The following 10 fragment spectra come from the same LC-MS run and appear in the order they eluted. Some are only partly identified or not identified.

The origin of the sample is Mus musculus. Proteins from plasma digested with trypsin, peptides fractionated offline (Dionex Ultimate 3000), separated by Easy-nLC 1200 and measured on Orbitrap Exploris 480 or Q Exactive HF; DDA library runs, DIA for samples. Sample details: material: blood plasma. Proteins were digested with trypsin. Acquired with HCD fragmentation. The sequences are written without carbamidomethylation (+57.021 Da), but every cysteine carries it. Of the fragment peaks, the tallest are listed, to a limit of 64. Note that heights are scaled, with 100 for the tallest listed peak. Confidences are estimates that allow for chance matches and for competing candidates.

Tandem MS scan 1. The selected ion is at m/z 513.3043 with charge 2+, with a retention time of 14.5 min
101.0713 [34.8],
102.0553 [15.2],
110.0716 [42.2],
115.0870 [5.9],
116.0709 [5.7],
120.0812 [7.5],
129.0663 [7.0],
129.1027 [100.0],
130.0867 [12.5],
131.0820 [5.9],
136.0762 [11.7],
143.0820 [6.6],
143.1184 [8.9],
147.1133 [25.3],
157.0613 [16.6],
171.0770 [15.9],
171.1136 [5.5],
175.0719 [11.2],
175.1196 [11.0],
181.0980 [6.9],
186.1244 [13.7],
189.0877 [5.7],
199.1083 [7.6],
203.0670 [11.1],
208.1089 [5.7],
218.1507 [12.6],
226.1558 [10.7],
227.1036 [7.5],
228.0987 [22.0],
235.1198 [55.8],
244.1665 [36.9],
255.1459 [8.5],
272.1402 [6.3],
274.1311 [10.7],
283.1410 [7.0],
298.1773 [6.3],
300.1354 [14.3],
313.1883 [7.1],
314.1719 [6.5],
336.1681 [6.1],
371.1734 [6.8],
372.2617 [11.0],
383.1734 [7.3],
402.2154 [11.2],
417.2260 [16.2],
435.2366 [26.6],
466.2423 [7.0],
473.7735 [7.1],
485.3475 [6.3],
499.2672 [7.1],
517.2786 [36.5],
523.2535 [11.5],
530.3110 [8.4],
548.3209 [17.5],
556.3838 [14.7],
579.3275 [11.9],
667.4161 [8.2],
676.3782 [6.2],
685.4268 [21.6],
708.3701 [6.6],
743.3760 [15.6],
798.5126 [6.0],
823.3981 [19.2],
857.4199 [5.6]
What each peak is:
147.11 → y1
244.17 → y2
372.26 → y3
485.35 → y4
556.38 → y5
685.43 → y6
798.51 → y7
171.08 → b2
228.10 → b3
129.10 → y1-H2O
130.09 → y1-NH3
226.16 → y2-H2O
667.42 → y6-H2O
523.25 → b6-H2O
143.08 → a2
314.17 → int IEA
102.06 → imm(E)
First choice: S[Dehydrated]TGIEAIKPK (tentative); ST[Dehydrated]GIEAIKPK (tentative)
The site of the modification is ambiguous.
Taxon: Mus musculus

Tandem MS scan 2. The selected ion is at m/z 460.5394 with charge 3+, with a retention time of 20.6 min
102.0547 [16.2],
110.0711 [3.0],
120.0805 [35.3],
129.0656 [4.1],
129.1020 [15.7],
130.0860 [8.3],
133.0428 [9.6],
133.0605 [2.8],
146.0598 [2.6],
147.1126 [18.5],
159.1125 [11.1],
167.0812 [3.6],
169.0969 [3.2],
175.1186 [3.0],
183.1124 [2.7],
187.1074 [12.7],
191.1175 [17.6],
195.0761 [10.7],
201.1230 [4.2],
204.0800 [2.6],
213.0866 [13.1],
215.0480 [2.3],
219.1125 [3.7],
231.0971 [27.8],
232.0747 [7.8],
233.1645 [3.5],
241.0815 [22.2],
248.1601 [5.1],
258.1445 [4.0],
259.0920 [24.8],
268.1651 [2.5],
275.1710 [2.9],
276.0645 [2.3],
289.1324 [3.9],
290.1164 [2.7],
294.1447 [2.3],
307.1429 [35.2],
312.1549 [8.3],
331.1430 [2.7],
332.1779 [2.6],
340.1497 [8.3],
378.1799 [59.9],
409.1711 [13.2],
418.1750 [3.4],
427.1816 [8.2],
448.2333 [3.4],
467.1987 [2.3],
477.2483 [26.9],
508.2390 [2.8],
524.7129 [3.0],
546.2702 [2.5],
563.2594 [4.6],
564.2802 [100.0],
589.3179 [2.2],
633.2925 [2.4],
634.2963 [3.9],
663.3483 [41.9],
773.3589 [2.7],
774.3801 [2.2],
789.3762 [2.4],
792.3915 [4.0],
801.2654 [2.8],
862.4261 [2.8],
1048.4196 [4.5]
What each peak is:
147.11 → y1
248.16 → y2
773.36 → y6
467.20 → y7 2+
1048.42 → y8
524.71 → y8 2+
219.11 → b2
129.10 → y1-H2O
130.09 → y1-NH3
378.18 → y6-H2O 2+
191.12 → a2
110.07 → imm(H)
120.08 → imm(F)
133.04 → imm(C(cam))
First choice: AFIDCCN[Deamidated]HITK (fairly confident)
PTMs: deamidation on N7; Share of listed intensity explained: 28%; Taxon: Mus musculus

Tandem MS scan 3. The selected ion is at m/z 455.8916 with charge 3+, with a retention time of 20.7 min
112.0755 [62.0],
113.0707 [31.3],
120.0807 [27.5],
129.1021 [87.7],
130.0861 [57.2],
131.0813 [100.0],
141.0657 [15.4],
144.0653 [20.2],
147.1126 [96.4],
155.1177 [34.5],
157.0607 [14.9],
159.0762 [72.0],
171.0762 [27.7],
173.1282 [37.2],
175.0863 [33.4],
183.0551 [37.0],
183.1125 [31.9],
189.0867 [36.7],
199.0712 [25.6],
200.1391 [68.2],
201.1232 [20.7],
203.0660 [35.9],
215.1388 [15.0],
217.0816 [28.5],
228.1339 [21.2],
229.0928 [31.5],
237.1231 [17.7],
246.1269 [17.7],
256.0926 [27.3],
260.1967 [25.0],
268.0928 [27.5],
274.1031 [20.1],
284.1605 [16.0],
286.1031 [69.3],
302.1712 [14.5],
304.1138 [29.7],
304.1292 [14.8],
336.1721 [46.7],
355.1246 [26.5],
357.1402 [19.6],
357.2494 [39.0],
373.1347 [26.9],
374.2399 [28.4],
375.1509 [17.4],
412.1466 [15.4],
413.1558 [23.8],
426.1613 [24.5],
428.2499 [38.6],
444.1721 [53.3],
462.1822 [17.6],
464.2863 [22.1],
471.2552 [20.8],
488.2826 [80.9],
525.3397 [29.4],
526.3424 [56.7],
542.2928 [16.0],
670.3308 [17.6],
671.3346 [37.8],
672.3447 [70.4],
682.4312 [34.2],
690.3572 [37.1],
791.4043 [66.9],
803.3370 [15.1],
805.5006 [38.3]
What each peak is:
147.11 → y1
260.20 → y2
374.24 → y3
488.28 → y4
690.36 → y5
791.40 → y6
159.08 → b2
274.10 → b3
375.15 → b4
462.18 → b5
129.10 → y1-H2O
130.09 → y1-NH3
471.26 → y4-NH3
141.07 → b2-H2O
256.09 → b3-H2O
357.14 → b4-H2O
444.17 → b5-H2O
131.08 → a2
284.16 → int TSI-H2O
286.10 → int SDT-H2O
302.17 → int TSI
304.11 → int SDT
First choice: ASDTSITW[Oxidation]NNLK (fairly confident)
PTMs: oxidation on W8; Share of listed intensity explained: 43%

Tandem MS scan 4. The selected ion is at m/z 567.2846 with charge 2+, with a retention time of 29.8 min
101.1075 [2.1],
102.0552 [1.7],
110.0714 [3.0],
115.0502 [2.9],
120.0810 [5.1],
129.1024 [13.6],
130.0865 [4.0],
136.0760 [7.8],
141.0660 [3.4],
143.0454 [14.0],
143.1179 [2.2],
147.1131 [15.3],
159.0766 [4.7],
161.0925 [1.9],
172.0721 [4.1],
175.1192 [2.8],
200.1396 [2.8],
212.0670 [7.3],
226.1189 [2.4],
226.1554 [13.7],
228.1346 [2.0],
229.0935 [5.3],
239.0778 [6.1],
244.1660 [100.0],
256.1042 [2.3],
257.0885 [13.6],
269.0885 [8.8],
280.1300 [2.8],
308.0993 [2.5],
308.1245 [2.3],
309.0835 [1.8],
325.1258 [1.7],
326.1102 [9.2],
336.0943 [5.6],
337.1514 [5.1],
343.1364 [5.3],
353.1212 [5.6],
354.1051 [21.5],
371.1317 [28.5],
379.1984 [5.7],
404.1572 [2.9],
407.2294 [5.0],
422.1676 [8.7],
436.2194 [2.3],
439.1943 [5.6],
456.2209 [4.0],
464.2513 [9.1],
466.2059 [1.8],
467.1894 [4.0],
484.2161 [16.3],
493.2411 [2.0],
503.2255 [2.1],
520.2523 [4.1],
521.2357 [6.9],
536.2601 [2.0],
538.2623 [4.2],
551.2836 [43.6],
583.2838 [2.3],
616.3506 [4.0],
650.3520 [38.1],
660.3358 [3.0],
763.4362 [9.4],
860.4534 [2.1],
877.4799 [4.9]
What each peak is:
147.11 → y1
244.17 → y2
407.23 → y3
464.25 → y4
551.28 → y5
650.35 → y6
763.44 → y7
877.48 → y8
143.05 → b2
257.09 → b3
371.13 → b4
484.22 → b5
583.28 → b6
129.10 → y1-H2O
130.09 → y1-NH3
226.16 → y2-H2O
860.45 → y8-NH3
239.08 → b3-H2O
353.12 → b4-H2O
354.11 → b4-NH3
466.21 → b5-H2O
467.19 → b5-NH3
115.05 → a2
229.09 → a3
343.14 → a4
456.22 → a5
172.07 → int GN
200.14 → int NL-CO
228.13 → int NL
308.12 → int SGY
101.11 → imm(K)
136.08 → imm(Y)
First choice: [Formyl]-GGNNLVSGYPK (leaning)

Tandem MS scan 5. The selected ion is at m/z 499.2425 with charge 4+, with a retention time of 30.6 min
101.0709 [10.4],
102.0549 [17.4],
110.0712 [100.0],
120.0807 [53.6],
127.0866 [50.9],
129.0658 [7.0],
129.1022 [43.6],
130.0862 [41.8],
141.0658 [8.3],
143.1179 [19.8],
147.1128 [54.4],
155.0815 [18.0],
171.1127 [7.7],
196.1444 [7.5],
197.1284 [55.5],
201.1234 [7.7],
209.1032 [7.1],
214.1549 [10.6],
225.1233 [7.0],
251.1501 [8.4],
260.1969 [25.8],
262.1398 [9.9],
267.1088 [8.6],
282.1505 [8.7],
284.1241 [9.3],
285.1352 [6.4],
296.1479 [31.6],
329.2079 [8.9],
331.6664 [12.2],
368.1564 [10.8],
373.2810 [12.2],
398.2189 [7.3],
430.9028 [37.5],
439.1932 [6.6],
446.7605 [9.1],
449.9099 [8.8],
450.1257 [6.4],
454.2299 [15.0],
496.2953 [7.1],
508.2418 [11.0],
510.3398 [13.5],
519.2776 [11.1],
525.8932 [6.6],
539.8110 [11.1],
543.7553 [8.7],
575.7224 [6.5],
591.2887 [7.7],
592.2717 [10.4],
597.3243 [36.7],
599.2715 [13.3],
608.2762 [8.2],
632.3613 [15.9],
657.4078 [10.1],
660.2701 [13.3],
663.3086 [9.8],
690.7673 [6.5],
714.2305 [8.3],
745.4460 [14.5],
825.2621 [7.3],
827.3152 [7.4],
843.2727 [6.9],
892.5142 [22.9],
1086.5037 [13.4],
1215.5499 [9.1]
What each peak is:
147.11 → y1
260.20 → y2
373.28 → y3
510.34 → y4
657.41 → y5
329.21 → y5 2+
1086.50 → y9
543.76 → y9 2+
1215.55 → y10
608.28 → y10 2+
508.24 → y13 3+
129.10 → y1-H2O
130.09 → y1-NH3
599.27 → y10-H2O 2+
225.12 → b2-NH3
454.23 → b4-H2O
591.29 → b5-H2O
592.27 → b5-NH3
296.15 → b5-H2O 2+
663.31 → b6-NH3
331.67 → b6-H2O 2+
660.27 → b12-H2O 2+
101.07 → a1
214.15 → a2
143.12 → int AV-CO
171.11 → int AV
209.10 → int HA
251.15 → int HI
267.11 → int EH
285.14 → int FH
368.16 → int TEH
398.22 → int FHI
439.19 → int TEHA
102.05 → imm(E)
110.07 → imm(H)
120.08 → imm(F)
First choice: QLTEHAVEGD[Dehydrated]CDFHILK (tentative); QLTEHAVEGDCD[Dehydrated]FHILK (tentative)
The site of the modification is ambiguous.
Taxon: Mus musculus

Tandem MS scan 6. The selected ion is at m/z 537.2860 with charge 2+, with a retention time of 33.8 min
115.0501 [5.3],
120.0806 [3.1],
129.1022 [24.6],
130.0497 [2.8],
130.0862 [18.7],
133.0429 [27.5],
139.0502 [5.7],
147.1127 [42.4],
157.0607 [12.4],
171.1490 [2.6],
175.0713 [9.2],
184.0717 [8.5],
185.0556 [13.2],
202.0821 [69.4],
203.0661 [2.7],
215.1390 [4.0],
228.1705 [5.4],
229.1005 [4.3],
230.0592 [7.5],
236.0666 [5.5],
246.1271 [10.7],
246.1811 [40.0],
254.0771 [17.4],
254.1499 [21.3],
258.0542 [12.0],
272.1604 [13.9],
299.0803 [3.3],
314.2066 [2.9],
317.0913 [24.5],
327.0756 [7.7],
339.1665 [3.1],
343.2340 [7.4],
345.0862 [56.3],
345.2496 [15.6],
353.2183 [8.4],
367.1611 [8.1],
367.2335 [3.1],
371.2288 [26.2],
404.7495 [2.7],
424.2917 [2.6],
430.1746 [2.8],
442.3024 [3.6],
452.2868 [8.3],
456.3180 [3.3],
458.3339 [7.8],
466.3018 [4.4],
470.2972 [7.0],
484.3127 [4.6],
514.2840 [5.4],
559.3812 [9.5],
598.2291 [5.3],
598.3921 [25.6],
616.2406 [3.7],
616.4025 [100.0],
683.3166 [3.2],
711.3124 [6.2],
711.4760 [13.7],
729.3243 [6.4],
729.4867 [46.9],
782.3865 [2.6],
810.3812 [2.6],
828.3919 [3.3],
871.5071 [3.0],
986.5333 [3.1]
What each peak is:
147.11 → y1
246.18 → y2
345.25 → y3
458.33 → y4
559.38 → y5
616.40 → y6
729.49 → y7
185.06 → b2
345.09 → b3
616.24 → b6
729.32 → b7
828.39 → b8
129.10 → y1-H2O
130.09 → y1-NH3
228.17 → y2-H2O
598.39 → y6-H2O
711.48 → y7-H2O
871.51 → y8-H2O
327.08 → b3-H2O
598.23 → b6-H2O
711.31 → b7-H2O
810.38 → b8-H2O
157.06 → a2
317.09 → a3
215.14 → int TL
254.15 → int IGT-H2O
272.16 → int IGT
314.21 → int TLV
371.23 → int GTLV
133.04 → imm(C(cam))
First choice: D[Dehydrated]SCIGTLVVK (tentative); DS[Dehydrated]CIGTLVVK (doubtful)
The site of the modification is ambiguous.
Taxon: Mus musculus

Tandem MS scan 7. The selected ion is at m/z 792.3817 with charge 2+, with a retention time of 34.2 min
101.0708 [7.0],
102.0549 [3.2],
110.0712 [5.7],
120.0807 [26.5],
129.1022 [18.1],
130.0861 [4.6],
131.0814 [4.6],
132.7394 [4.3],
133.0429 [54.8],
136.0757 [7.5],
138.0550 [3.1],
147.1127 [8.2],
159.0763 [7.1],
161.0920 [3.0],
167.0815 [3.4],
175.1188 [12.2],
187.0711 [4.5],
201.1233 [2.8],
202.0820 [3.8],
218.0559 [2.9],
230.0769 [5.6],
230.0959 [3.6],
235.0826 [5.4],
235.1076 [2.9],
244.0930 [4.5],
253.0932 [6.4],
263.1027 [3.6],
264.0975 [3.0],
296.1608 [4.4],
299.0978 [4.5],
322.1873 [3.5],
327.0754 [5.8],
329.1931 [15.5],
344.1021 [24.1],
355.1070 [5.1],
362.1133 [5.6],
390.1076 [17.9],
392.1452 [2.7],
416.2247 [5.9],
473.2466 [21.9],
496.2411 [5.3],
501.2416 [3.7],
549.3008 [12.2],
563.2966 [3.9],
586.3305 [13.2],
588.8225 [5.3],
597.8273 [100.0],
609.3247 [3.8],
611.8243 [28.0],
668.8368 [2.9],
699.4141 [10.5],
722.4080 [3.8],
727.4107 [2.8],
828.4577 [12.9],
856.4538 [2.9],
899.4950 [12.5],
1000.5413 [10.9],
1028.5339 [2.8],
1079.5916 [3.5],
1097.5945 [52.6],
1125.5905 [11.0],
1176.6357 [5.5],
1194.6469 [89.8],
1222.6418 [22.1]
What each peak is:
175.12 → y1
329.19 → y3
416.22 → y4
473.25 → y5
586.33 → y6
699.41 → y7
828.46 → y8
899.50 → y9
1000.54 → y10
1097.59 → y11
549.30 → y11 2+
1194.65 → y12
597.83 → y12 2+
230.08 → b2
390.11 → b3
1079.59 → y11-H2O
1176.64 → y12-H2O
588.82 → y12-H2O 2+
668.84 → y13-H2O 2+
202.08 → a2
362.11 → a3
296.16 → int PPT
496.24 → int PPTAE
609.32 → int PPTAEL
102.05 → imm(E)
133.04 → imm(C(cam))
First choice: [Formyl]-NSCPPTAELLGSPGR (leaning); NS[Formyl]CPPTAELLGSPGR (doubtful)
The site of the modification is ambiguous.
Taxon: Mus musculus

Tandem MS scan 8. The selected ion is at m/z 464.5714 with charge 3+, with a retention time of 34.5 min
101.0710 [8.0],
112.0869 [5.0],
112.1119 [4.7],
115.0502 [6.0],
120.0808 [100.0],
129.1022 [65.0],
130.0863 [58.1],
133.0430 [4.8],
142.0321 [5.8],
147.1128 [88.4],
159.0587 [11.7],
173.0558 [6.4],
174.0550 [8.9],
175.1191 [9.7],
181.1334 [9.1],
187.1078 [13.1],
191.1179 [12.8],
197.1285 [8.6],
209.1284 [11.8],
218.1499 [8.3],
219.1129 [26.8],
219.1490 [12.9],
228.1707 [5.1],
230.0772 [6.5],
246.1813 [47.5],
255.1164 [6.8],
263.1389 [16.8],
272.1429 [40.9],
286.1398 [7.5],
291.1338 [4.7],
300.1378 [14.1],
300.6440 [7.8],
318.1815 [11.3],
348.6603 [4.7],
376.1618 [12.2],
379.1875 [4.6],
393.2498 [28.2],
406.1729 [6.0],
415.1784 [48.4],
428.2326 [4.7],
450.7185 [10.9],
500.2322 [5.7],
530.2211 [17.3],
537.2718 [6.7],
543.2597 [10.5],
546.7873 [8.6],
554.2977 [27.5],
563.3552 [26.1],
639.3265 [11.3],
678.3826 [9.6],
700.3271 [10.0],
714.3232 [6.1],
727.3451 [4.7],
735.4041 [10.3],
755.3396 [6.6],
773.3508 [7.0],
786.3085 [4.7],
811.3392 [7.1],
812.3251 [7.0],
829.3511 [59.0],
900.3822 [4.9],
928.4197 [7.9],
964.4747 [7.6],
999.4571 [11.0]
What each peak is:
147.11 → y1
246.18 → y2
393.25 → y3
197.13 → y3 2+
563.36 → y5
678.38 → y6
735.40 → y7
964.47 → y10
546.79 → y11 2+
300.14 → b2
428.23 → b3
543.26 → b4
300.64 → b5 2+
714.32 → b7
829.35 → b8
415.18 → b8 2+
928.42 → b9
999.46 → b10
500.23 → b10 2+
129.10 → y1-H2O
130.09 → y1-NH3
228.17 → y2-H2O
348.66 → b7-H2O 2+
811.34 → b8-H2O
812.33 → b8-NH3
406.17 → b8-H2O 2+
159.06 → a1
272.14 → a2
115.05 → int GG
173.06 → int DG
191.12 → int AF-CO
219.11 → int AF
230.08 → int DGG
286.14 → int DVA
318.18 → int VAF
120.08 → imm(F)
133.04 → imm(C(cam))
First choice: [Delta:H(2)C(2)]-CLKDGGGDVAFVK (fairly confident)
PTMs: an acetaldehyde adduct on the N-terminus; Share of listed intensity explained: 76%

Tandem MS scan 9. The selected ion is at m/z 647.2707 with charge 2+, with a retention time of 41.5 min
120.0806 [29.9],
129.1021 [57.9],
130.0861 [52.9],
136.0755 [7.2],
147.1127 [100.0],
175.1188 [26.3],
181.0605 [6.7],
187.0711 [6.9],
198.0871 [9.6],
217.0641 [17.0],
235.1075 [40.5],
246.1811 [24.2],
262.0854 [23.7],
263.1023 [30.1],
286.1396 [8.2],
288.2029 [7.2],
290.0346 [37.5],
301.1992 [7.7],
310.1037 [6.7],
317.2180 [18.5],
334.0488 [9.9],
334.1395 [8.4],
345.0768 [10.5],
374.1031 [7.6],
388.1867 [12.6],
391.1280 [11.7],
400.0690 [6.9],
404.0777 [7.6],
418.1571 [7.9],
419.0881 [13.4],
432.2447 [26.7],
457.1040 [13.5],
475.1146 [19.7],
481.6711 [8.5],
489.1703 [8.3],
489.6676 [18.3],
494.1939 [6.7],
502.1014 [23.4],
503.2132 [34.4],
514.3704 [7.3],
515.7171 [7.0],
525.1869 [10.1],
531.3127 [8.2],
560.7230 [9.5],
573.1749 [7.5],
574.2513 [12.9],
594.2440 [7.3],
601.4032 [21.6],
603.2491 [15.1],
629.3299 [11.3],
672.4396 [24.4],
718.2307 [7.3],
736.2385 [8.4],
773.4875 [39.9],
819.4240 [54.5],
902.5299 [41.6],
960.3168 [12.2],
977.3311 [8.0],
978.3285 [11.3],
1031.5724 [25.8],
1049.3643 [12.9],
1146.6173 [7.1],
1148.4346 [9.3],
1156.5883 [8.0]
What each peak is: nothing assigned
First choice: unassigned

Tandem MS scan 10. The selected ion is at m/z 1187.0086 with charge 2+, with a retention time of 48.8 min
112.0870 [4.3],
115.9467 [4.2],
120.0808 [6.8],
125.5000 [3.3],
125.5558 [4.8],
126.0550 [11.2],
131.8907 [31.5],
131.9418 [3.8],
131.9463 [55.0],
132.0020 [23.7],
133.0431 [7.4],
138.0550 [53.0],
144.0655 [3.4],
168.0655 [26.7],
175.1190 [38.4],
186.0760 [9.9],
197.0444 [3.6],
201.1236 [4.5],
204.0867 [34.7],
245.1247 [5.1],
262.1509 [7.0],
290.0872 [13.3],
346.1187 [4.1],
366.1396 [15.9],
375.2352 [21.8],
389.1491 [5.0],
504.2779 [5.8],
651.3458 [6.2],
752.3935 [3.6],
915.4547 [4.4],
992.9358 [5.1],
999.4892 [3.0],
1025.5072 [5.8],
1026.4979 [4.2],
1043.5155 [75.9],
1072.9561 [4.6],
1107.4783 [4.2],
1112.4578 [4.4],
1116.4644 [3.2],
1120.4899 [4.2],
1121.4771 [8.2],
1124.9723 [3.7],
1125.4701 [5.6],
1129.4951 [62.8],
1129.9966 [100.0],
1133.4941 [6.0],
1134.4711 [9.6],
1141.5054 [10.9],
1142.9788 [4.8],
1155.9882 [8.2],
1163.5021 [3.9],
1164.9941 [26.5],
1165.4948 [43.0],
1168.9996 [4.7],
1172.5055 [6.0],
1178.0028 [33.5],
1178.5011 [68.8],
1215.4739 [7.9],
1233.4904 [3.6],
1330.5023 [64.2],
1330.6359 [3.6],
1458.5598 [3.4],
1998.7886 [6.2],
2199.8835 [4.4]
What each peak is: nothing assigned
First choice: not identified